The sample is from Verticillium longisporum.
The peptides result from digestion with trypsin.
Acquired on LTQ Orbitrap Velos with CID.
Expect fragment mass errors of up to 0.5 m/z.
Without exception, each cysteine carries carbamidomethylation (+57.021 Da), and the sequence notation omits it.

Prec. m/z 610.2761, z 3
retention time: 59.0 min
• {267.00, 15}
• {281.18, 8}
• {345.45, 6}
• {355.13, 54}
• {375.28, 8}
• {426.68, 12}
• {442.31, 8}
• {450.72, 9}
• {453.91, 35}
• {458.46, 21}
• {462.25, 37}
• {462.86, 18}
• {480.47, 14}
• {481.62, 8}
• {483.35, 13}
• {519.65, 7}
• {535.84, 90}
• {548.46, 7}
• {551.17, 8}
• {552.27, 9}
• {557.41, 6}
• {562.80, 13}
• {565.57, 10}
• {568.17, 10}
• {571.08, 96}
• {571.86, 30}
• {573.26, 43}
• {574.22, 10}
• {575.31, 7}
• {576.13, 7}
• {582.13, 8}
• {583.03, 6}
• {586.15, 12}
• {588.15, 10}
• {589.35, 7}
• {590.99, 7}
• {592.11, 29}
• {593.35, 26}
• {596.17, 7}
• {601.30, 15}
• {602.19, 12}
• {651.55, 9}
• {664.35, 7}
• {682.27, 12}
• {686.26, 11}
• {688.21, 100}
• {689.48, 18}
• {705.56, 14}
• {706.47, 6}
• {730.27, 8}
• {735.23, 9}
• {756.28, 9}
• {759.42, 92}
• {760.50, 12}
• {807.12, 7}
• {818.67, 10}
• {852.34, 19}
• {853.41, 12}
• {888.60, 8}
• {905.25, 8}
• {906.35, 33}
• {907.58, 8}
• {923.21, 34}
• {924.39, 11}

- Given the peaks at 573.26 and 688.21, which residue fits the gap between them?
  The match is aspartate (D): gap 114.95, residue mass 115.03.

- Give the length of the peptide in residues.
  Number of residues: 15.

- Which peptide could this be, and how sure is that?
  VM[Oxidation]QSGWFAFADDPWR
Certainty: secure

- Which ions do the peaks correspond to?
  [(573.26, "y4+"), (688.21, "y5+"), (759.42, "y6+"), (906.35, "y7+"), (453.91, "y7++"), (562.80, "y9++"), (375.28, "b3+"), (852.34, "b7+"), (426.68, "b7++"), (923.21, "b8+"), (535.84, "b9++"), (571.08, "b10++"), (686.26, "b12++"), (462.25, "b4+ or b8++"), (574.22, "y4+ isotope"), (760.50, "y6+ isotope"), (853.41, "b7+ isotope"), (924.39, "b8+ isotope")]

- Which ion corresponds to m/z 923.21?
  What appears at m/z 923.21 is b8+, namely the first 8 residues (VMQSGWFA), charge 1+.